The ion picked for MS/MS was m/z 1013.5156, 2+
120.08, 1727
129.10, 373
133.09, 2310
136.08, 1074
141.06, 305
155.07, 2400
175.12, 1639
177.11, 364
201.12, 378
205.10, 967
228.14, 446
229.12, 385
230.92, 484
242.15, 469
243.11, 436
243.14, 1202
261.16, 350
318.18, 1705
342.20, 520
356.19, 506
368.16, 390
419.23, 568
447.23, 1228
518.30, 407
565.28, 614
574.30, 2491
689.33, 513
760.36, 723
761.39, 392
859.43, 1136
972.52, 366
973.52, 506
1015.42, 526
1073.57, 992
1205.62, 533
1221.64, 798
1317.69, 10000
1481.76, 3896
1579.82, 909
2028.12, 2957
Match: GFLEVYPFTLVADVNADR [near certain]
Monoisotopic mass: 2025.0207 Da
Mass error: -2.0 ppm
Intensity explained: 60%
Bond coverage: 11 of 17
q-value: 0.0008
Peptide ends: one end was not made by the enzyme
Identified fragments: 120.08 is F immonium | 136.08 is Y immonium | 175.12 is y1 | 201.12 is int EV-CO | 205.10 is b2 | 229.12 is int EV | 243.14 is int LE | 261.16 is int FL | 318.18 is b3 | 342.20 is int LEV | 419.23 is a4 | 447.23 is b4 | 574.30 is y5 | 689.33 is y6 | 760.36 is y7 | 859.43 is y8 | 972.52 is y9 | 1073.57 is y10 | 1317.69 is y12 | 1579.82 is y14

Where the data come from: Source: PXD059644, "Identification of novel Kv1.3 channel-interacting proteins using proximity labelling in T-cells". The sample comes from Homo sapiens. Sample details: strain: Jurkat clone E6-1; material: cells; medium: RPMI-1640 with 10% FBS. For digestion, trypsin was used. Measurements were performed with Q Exactive as the instrument. Where isotope peaks gave a fragment's charge, it was converted to its singly charged m/z.